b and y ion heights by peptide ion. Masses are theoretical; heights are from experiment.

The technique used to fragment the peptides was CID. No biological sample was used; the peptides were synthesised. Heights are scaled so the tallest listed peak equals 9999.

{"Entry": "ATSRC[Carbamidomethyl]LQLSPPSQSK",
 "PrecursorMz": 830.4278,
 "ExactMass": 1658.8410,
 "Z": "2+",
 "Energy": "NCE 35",
 "mz": [416.2252,449.2354,546.2882,557.7873,576.2559,643.3409,649.8297,689.3399,700.8694,713.8590,730.3730,744.3854,757.3750,794.9092,817.3985,843.4570,930.4825,971.5156,1017.5146,1084.5997,1114.5674,1244.6304,1298.6521,1426.7107,1513.7428],
 "rel_int": [200,300,700,200,100,8998,100,800,200,400,2500,400,400,500,900,500,3100,300,9999,300,200,200,300,600,200],
 "label": ["b(4)+","y(4)+","y(5)+","b(10)++","b(5)+","y(6)+","b(12)++","b(6)+","y(12)++","b(13)++","y(7)+","y(13)++","b(14)++","y(14)++","b(7)+","y(8)+","b(8)+","y(9)+","b(9)+","y(10)+","b(10)+","y(11)+","b(12)+","b(13)+","b(14)+"]}

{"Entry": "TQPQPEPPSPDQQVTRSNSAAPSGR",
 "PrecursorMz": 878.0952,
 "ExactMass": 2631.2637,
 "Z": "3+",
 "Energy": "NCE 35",
 "mz": [976.4827,1089.5304,1202.6237],
 "rel_int": [3845,9999,5000],
 "label": ["y(19)++","y(21)++","y(12)+"]}

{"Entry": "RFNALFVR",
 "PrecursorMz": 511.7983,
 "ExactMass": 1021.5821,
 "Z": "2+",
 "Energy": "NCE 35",
 "mz": [175.1190,245.1321,274.1874,301.6741,303.1921,304.1768,360.2136,375.2083,418.2197,421.2558,433.7478,489.2568,534.3398,602.3409,605.3770,719.4199,749.4093,848.4777,866.4883],
 "rel_int": [7299,500,700,200,300,300,100,500,3999,1200,300,2900,1300,6098,1800,3401,9901,9999,5600],
 "label": ["y(1)+","b(4)++","y(2)+","b(5)++","y(5)++","b(2)+","y(6)++","b(6)++","b(3)+","y(3)+","y(7)++","b(4)+","y(4)+","b(5)+","y(5)+","y(6)+","b(6)+","b(7)+","y(7)+"]}

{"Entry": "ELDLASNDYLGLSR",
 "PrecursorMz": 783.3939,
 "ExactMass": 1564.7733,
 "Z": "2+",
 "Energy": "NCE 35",
 "mz": [262.1510,358.1609,375.2350,432.2565,471.2449,542.2820,545.3406,548.2751,604.8171,629.3141,662.3306,708.4039,718.8726,743.3570,823.4308,858.3840,937.4738,1021.4473,1024.5059,1095.5430,1134.5314,1191.5529,1208.6270,1304.6368,1323.6539,1391.6689],
 "rel_int": [1300,600,500,3701,400,1600,2099,200,300,500,700,1300,400,300,1700,500,2400,700,9999,4899,1300,400,800,1300,700,300],
 "label": ["y(2)+","b(3)+","y(3)+","y(4)+","b(4)+","b(5)+","y(5)+","y(10)++","y(11)++","b(6)+","y(12)++","y(6)+","y(13)++","b(7)+","y(7)+","b(8)+","y(8)+","b(9)+","y(9)+","y(10)+","b(10)+","b(11)+","y(11)+","b(12)+","y(12)+","b(13)+"]}

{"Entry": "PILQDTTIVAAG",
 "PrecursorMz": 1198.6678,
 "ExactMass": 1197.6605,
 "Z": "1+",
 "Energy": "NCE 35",
 "mz": [452.2867,567.3137,632.3614,668.3614,769.4091,882.4931,981.5615,1052.5986,1101.6150,1123.6357],
 "rel_int": [1100,400,200,400,1300,2400,5898,4299,300,9999],
 "label": ["b(4)+","b(5)+","y(7)+","b(6)+","b(7)+","b(8)+","b(9)+","b(10)+","y(11)+","b(11)+"]}

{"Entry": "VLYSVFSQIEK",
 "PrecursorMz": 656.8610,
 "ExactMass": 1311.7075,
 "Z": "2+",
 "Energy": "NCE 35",
 "mz": [213.1598,276.1554,376.2231,389.2395,463.2551,517.2980,550.7848,562.3235,604.3301,607.3268,709.3920,751.3985,796.4240,850.4669,924.4825,937.4989,1037.5667,1100.5623,1166.6093],
 "rel_int": [800,500,900,1000,900,1300,3000,2400,3200,300,1400,9999,400,1700,500,3200,800,4799,1100],
 "label": ["b(2)+","y(2)+","b(3)+","y(3)+","b(4)+","y(4)+","y(9)++","b(5)+","y(5)+","y(10)++","b(6)+","y(6)+","b(7)+","y(7)+","b(8)+","y(8)+","b(9)+","y(9)+","b(10)+"]}

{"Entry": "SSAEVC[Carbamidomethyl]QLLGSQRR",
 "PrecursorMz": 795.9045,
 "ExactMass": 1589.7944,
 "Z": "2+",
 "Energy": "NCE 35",
 "mz": [375.1510,474.2195,479.2831,546.3107,559.2984,603.3322,608.8326,673.3539,708.8486,716.4162,752.3884,762.3087,829.5002,875.3928,957.5588,988.4768,1117.5895,1416.6899],
 "rel_int": [655,655,492,328,1147,820,9999,1147,1639,820,820,655,328,984,164,328,328,2295],
 "label": ["b(4)+","b(5)+","y(8)++","y(4)+","y(9)++","y(5)+","y(10)++","y(11)++","b(13)++","y(6)+","y(13)++","b(7)+","y(7)+","b(8)+","y(8)+","b(9)+","y(9)+","b(13)+"]}